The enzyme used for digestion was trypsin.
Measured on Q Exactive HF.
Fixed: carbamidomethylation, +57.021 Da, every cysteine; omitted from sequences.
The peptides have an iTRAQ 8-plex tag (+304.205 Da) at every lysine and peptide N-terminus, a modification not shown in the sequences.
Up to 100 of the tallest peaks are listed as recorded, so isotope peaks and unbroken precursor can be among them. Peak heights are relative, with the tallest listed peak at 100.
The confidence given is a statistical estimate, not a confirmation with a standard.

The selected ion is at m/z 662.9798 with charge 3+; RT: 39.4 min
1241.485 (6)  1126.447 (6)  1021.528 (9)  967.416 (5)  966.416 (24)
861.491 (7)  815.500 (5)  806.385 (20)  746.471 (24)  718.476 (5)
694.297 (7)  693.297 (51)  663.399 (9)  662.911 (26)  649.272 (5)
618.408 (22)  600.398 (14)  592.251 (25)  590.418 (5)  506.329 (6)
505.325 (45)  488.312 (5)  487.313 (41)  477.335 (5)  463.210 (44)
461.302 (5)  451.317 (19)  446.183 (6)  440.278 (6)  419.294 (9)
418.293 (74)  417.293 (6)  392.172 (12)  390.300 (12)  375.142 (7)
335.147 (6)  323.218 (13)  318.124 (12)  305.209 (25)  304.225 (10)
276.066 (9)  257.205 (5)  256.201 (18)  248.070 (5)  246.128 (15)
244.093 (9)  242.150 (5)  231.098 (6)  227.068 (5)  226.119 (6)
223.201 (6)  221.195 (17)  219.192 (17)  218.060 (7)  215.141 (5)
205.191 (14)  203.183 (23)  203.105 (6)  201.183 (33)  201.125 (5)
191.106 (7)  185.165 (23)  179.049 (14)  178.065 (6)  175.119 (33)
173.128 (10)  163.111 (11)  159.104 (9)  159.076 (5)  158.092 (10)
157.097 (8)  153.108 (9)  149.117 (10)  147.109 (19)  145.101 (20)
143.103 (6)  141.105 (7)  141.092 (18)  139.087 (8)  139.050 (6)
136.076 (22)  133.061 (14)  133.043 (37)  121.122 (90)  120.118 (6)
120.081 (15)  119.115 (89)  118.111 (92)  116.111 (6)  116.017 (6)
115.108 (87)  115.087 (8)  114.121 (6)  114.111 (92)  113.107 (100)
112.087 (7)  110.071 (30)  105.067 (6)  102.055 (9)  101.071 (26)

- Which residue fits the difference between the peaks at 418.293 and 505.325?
  The separation is 87.032, consistent with serine (S) at residue mass 87.032.

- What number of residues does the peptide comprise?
  A total of 14 residues.

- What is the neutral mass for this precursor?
  It is 1985.918 Da, since (m/z − 1.00728) × 3 gives that value.

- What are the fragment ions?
  y1 = 175.119 | y2 = 335.147 | y3 = 392.172 | y4 = 463.210 | y5 = 592.251 | y6 = 693.297 | y7 = 806.385 | y8 = 966.416 | y9 = 1126.447 | y10 = 1241.485 | b1 = 418.293 | b2 = 505.325 | b3 = 618.408 | b4 = 746.471 | b5 = 861.491 | b6 = 1021.528 | y1-NH3 = 158.092 | y2-NH3 = 318.124 | y3-NH3 = 375.142 | y4-NH3 = 446.183 | b2-H2O = 487.313 | b3-H2O = 600.398 | a1 = 390.300 | a2 = 477.335 | a3 = 590.418 | a4 = 718.476 | internal-SL-CO = 173.128 | internal-SL = 201.125 | internal-TE-CO = 203.105 | internal-GC = 218.060 | internal-TE = 231.098 | internal-LQ = 242.150 | internal-QN(deam) = 244.093 | internal-N(deam)C-CO = 248.070 | internal-N(deam)C = 276.066 | immonium Q = 101.071 | immonium E = 102.055 | immonium R-NH3 = 112.087 | immonium C(cam) = 133.043 | reporter = 113.107 | reporter = 114.111 | reporter = 114.121 | reporter = 115.108 | reporter = 116.111 | reporter = 118.111 | reporter = 119.115 | reporter = 120.118 | reporter = 121.122 | b1 13C = 419.294 | b2-H2O 13C = 488.312 | b2 13C = 506.329 | y6 13C = 694.297 | y8 13C = 967.416

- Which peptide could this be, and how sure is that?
  1) LSLQN(deam)CCLTEAGCR | 99%

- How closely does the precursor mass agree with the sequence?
  Referenced to the computed m/z of 662.9831, the error is -5.0 ppm.

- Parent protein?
  Ribonuclease inhibitor (A0A8C2S359), residues 278 to 291; the same sequence is also encoded elsewhere (other genes: 5).

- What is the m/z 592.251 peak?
  At m/z 592.251: y5, corresponding to the last 5 residues (EAGCR), charge 1+.